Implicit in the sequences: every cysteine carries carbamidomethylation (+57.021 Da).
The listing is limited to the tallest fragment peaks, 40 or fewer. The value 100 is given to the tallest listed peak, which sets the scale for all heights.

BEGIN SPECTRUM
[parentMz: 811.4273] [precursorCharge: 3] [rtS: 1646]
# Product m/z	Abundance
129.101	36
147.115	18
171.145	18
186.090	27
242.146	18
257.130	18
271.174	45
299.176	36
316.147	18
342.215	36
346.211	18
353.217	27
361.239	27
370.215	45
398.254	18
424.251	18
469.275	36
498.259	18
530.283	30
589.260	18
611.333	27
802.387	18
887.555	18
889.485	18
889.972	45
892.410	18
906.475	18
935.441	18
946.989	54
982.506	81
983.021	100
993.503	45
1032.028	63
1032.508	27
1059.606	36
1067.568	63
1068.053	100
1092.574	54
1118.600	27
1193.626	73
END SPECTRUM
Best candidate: AGGIAVADYNNVLDGDKIVETAVK
Confidence: probable
Calculated mass: 2431.2595 Da
Share of listed intensity explained: 39%
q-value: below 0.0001
Observed mass: 2431.260 Da
Residues whose order the peaks leave open: A1-G3, Y9-D14, G15-D16, K17-V23
Ion assignments:
y1: 147.115
b3: 186.090
b4: 299.176
a5: 342.215
b5: 370.215
b6: 469.275
y5-NH3: 530.283
y8: 887.555
y16 2+: 889.485
y17 2+: 946.989
y18 2+: 982.506
y19 2+: 1032.028
y10: 1059.606
y20 2+: 1067.568

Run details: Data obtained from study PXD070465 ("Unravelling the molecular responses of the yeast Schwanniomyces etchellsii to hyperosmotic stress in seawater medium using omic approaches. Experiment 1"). Recorded for this sample: organism: Schwanniomyces etchellsii; strain: CECT 11406; material: yeast cells. The proteins underwent trypsin digestion. Analysis was carried out on TripleTOF 6600+.